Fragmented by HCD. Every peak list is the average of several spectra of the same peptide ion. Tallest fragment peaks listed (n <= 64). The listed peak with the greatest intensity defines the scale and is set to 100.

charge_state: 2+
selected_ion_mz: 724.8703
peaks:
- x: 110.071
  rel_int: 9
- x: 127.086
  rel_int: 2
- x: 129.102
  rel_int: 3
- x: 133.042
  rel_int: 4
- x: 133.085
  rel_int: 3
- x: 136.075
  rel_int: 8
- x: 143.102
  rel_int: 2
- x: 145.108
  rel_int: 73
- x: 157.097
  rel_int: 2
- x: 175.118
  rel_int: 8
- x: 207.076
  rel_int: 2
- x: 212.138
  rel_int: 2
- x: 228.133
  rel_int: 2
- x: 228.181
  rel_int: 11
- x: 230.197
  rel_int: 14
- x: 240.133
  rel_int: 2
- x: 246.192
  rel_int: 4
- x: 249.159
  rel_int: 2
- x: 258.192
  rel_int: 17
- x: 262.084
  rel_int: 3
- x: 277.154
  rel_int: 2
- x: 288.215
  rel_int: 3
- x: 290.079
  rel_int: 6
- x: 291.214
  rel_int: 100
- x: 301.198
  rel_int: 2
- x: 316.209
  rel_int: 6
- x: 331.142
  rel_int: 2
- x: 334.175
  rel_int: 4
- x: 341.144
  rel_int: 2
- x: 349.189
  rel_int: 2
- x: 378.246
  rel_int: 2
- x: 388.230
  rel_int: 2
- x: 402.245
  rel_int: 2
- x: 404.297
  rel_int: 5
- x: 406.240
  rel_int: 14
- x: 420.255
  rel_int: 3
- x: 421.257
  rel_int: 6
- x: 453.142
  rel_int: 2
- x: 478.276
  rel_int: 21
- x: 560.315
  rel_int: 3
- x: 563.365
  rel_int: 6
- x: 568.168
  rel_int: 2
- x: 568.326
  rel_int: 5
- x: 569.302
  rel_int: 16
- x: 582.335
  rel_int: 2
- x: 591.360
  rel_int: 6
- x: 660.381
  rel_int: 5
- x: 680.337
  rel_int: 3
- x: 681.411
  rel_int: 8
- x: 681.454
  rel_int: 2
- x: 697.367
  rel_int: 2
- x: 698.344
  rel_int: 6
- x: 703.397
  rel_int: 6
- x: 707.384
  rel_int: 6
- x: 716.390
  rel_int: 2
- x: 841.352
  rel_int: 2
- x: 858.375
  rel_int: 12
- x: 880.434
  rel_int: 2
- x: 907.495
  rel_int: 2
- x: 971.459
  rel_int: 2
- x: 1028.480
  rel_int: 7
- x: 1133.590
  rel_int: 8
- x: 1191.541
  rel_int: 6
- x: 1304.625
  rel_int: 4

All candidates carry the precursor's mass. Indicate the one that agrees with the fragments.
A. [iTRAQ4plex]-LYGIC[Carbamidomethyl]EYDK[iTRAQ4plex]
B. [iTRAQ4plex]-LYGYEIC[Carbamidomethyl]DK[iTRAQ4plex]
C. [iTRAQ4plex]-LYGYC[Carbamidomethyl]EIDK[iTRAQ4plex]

Answer: A ([iTRAQ4plex]-LYGIC[Carbamidomethyl]EYDK[iTRAQ4plex]).

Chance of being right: 99%
Fragment ions: 133.04 Imm-C(cam); 136.08 Imm-Y; 145.11 whole tag; 230.20 a1+; 258.19 b1+; 262.08 int C[Carbamidomethyl]E-CO; 290.08 int C[Carbamidomethyl]E; 291.21 y1+; 331.14 int GIC[Carbamidomethyl]; 334.18 int YGI; 388.23 y2-H2O+; 406.24 y2+; 421.26 b2+; 453.14 int C[Carbamidomethyl]EY; 478.28 b3+; 563.37 a4+; 568.17 int C[Carbamidomethyl]EYD; 569.30 y3+; 591.36 b4+; 680.34 y4-H2O+; 698.34 y4+; 841.35 y5-NH3+; 858.38 y5+; 880.43 b6+; 971.46 y6+; 1028.48 y7+; 1191.54 y8+